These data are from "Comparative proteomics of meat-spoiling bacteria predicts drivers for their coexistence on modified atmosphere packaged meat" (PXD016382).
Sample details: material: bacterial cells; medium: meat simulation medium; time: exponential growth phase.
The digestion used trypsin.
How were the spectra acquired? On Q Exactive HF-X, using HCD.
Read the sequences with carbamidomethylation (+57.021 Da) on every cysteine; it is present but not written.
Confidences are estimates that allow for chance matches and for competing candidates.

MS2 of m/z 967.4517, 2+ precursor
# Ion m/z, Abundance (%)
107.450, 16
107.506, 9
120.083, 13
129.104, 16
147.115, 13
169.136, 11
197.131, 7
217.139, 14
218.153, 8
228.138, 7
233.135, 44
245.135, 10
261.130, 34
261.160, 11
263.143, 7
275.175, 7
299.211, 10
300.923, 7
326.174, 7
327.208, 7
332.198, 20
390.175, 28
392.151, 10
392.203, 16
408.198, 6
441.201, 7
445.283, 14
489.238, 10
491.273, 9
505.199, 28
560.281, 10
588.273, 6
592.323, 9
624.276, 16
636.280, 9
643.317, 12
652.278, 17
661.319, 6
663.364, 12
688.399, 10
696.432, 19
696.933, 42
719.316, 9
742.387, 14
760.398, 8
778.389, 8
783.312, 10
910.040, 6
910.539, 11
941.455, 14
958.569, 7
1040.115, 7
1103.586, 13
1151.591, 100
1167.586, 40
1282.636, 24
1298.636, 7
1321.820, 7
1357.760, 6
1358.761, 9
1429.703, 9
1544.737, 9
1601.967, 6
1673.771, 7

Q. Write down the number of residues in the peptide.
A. 16 amino acid residues.

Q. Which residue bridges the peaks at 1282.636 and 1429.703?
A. The distance between the peaks is 147.067, which fits the residue mass of phenylalanine (F), 147.068.

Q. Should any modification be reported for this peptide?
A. Yes. Modification(s): oxidation on M1.

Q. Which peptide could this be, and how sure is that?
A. M[Oxidation]LEDFMPIYDATVMNK (confidence 99%)

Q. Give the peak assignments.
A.
- 120.083: F immonium
- 129.104: y1-H2O
- 147.115: y1
- 197.131: b2-CH4SO
- 233.135: a2
- 261.130: b2
- 261.160: y2
- 326.174: b3-CH4SO
- 390.175: b3
- 392.151: internal-EDF
- 392.203: y3
- 441.201: b4-CH4SO
- 489.238: internal-PIYD
- 491.273: y4
- 505.199: b4
- 560.281: internal-PIYDA
- 588.273: b5-CH4SO
- 592.323: y5
- 624.276: a5
- 652.278: b5
- 663.364: y6
- 719.316: b6-CH4SO
- 778.389: y7
- 783.312: b6
- 941.455: y8
- 1151.591: y10
- 1282.636: y11
- 1429.703: y12
- 1544.737: y13
- 1673.771: y14

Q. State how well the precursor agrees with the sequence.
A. The m/z calculates to 967.4408, so the error is +11.2 ppm.

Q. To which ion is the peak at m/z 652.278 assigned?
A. What appears at m/z 652.278 is b5, namely the first 5 residues (MLEDF), charge 1+.